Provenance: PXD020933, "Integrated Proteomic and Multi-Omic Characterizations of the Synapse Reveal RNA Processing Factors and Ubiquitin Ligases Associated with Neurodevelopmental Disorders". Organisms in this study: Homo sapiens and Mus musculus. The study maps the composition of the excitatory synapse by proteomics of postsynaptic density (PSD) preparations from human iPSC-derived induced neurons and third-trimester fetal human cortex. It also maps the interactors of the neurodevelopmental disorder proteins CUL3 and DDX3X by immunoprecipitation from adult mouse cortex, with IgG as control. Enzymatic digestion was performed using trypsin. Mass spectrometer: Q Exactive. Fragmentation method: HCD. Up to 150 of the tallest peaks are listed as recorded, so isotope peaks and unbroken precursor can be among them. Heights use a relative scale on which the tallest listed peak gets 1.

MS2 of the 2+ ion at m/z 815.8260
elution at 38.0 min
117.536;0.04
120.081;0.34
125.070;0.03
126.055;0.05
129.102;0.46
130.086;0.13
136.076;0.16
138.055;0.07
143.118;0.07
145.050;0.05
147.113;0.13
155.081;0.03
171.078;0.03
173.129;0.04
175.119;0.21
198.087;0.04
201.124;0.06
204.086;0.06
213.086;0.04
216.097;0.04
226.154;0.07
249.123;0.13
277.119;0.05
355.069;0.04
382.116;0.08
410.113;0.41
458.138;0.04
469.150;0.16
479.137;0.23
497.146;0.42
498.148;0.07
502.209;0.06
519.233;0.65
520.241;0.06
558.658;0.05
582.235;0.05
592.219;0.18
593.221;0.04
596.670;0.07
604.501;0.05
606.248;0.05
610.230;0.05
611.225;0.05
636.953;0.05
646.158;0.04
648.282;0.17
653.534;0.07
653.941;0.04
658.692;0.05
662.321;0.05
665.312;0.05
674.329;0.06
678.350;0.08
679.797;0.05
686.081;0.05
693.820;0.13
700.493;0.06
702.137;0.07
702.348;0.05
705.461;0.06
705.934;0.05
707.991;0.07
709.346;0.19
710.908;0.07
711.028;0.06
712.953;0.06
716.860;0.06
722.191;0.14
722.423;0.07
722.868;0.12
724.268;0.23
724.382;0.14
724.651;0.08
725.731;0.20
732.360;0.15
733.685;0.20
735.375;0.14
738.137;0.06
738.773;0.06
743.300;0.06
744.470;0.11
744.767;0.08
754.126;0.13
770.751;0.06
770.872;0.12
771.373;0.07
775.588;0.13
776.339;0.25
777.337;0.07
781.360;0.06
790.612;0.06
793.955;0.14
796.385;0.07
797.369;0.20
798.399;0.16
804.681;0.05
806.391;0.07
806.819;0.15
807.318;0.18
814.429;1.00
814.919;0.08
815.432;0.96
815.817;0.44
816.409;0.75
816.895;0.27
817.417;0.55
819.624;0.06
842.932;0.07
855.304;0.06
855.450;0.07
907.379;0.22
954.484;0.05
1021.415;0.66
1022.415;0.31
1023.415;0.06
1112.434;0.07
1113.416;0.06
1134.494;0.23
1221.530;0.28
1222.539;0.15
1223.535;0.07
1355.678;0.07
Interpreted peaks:
y1 +R	175.12
y4 +PSC(cam)	519.23
y5 +E	648.28
y6 +Q	776.34
y7 +M	907.38
y8 +N	1021.42
y9 +I	1134.49
y10 +S	1221.53
y11^2 +H	679.80
b3 +C(pyrocam)EH	410.11
b4 +S	497.15
b5 +I	610.23
b6 +N	724.27
b7 +M	855.30
b9 +QE	1112.43
y4-17	502.21
b4-18	479.14
b5-18	592.22
a3	382.12
a4	469.15
a5	582.24
precursor-18^2	806.82
precursor-17^2	807.32
int. SI-28	173.13
int. SI	201.12
b4+i	498.15
y4+i	520.24
b5-18+i	593.22
y6+i	777.34
y8+i	1022.42
y8+2i	1023.42
y10+i	1222.54
y10+2i	1223.54
Top hit: C(pyrocam)EHSINMQEPSC(cam)R
Confidence: 0.75